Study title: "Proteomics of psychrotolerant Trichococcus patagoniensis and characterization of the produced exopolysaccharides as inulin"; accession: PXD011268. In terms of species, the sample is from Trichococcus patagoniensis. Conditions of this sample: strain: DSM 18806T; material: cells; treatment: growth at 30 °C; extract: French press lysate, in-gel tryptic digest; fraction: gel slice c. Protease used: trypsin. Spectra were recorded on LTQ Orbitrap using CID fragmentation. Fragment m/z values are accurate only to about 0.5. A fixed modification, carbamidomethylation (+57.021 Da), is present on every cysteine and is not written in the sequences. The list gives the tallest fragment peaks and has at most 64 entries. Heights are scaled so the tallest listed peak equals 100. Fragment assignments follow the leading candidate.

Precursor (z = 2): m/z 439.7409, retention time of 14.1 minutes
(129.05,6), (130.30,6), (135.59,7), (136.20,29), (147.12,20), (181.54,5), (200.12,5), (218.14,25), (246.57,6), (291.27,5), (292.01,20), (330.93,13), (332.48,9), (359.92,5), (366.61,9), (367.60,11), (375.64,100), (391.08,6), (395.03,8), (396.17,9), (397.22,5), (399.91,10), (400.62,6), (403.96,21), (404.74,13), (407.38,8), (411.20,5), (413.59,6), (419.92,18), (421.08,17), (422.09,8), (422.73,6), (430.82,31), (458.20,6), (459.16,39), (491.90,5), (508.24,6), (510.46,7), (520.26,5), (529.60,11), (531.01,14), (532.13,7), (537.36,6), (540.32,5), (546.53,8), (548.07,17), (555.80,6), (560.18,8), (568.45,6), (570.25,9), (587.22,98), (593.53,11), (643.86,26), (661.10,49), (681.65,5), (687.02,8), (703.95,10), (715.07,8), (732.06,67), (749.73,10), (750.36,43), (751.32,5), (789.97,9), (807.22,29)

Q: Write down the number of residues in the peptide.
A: 8 amino acid residues.

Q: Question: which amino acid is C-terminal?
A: That is lysine (K).

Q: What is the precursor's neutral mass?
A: Computed: 877.467 Da. Method: (m/z − 1.00728) × 2.

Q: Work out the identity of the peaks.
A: {"y1": 147.12, "y2": 218.14, "y3": 330.93, "y4": 459.16, "y5": 587.22, "y6": 750.36, "y6^2": 375.64, "y7": 807.22, "b3": 292.01, "b4": 419.92, "b5": 548.07, "b6": 661.10, "b7": 732.06, "y5-NH3": 570.25, "b5-NH3": 531.01, "prec-H2O^2": 430.82, "y6 isotope": 751.32}

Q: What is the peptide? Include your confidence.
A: AGYQQLAK
Probability correct: 99%
Other contenders: none found

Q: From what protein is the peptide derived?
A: Thymidylate kinase (tmk, A0A2T5IFW5), residues 172 to 179.

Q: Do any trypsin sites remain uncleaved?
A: No missed cleavages.